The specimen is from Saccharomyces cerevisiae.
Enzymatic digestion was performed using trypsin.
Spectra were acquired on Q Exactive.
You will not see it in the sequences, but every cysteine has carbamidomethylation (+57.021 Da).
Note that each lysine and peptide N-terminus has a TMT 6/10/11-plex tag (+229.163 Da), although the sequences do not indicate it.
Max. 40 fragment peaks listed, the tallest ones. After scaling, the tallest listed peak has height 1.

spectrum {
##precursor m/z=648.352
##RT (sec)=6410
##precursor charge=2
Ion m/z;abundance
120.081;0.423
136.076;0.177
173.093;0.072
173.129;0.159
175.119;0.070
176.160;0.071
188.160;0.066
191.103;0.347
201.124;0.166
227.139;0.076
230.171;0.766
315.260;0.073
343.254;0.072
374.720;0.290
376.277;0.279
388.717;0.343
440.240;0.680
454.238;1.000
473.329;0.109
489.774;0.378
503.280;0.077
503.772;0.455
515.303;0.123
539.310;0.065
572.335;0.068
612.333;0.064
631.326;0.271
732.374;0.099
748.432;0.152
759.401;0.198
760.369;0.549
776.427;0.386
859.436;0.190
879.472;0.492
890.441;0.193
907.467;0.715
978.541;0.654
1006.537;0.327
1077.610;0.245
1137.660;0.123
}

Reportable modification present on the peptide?
None to report.

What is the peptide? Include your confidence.
RGEGFMVVTA
Estimated confidence: 99%
Other candidates: none close

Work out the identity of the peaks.
  191.10 y2
  572.34 b3
  776.43 b5
  388.72 b5(2+)
  907.47 b6
  454.24 b6(2+)
  1006.54 b7
  503.77 b7(2+)
  173.09 y2-H2O
  612.33 b4-NH3
  759.40 b5-NH3
  890.44 b6-NH3
  748.43 a5
  879.47 a6
  978.54 a7
  173.13 int. VT-CO
  201.12 int. VT
  120.08 imm F
  230.17 intact tag

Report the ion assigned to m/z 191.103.
It is y2 at m/z 191.103: the last 2 residues (TA), charge 1+.

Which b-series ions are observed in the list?
b3, b5, b6 and b7.

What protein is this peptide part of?
Plasma membrane ATPase 1 (PMA1, P05030), residues 253 to 262.

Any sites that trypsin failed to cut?
After R1; 1 in total.